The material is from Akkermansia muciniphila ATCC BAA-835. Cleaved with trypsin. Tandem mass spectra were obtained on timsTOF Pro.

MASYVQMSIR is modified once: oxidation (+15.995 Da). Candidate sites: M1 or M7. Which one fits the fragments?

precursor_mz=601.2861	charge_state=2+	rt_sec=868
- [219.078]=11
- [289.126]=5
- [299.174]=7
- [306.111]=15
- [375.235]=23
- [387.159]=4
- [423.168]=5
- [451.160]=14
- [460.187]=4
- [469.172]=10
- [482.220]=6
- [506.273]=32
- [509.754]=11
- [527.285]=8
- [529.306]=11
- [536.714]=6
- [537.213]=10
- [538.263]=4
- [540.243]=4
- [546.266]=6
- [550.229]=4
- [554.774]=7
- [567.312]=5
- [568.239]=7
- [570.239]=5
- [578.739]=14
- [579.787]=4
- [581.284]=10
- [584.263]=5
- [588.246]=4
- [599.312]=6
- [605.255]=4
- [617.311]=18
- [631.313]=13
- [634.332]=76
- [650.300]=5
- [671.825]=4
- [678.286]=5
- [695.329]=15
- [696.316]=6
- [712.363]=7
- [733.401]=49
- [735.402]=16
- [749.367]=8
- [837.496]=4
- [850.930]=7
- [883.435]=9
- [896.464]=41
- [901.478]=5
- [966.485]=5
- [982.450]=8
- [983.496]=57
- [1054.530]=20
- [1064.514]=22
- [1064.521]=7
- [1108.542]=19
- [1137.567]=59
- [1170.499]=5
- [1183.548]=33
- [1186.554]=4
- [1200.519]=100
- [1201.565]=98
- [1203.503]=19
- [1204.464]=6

Fits M1, not M7: y5 at 634.332, y6 at 733.401 and y8 at 983.496. Assigned site M1: M[+15.9949]ASYVQMSIR.

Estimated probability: 0.99
Matched peaks: 219.078: b2, 306.111: b3, 375.235: y3, 451.160: b4-H2O, 469.172: b4, 506.273: y4, 540.243: a5, 550.229: b5-H2O, 568.239: b5, 617.311: y5-NH3, 634.332: y5, 678.286: b6-H2O, 733.401: y6, 896.464: y7, 983.496: y8, 1054.530: y9, 1201.565: prec